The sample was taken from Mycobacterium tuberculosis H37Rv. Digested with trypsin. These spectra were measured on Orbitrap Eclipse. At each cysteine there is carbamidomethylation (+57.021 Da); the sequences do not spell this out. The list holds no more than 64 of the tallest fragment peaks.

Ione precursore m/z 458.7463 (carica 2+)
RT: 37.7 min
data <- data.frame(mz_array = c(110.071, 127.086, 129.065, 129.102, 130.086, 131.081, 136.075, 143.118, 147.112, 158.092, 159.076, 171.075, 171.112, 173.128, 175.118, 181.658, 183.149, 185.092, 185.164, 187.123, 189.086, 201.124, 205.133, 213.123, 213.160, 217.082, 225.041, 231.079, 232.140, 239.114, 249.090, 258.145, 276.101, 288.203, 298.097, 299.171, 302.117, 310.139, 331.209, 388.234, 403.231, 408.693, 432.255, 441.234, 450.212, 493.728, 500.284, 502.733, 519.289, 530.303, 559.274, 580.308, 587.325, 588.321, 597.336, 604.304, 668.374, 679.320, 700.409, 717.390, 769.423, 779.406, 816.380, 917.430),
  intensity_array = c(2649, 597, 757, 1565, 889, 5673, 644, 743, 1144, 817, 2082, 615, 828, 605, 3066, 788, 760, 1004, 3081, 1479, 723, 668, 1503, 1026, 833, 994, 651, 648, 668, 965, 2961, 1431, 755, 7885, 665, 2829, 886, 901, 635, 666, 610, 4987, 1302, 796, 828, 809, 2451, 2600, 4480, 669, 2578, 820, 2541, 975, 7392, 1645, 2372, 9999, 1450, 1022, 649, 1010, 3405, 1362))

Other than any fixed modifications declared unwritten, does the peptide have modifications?
No modification to report.

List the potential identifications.
TDLGGQGIR
Estimated confidence: confident

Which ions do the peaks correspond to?
175.12: y1, 288.20: y2, 530.30: y5, 587.33: y6, 700.41: y7, 217.08: b2, 158.09: y1-NH3, 189.09: a2
Apparently also in the isolation window: SAVLSTHCSTVGR (3+), giving 159.08: b2, 232.14: y2, 258.15: b3, 331.21: y3, 432.26: y4, 519.29: y5, 679.32: y6, 816.38: y7, 917.43: y8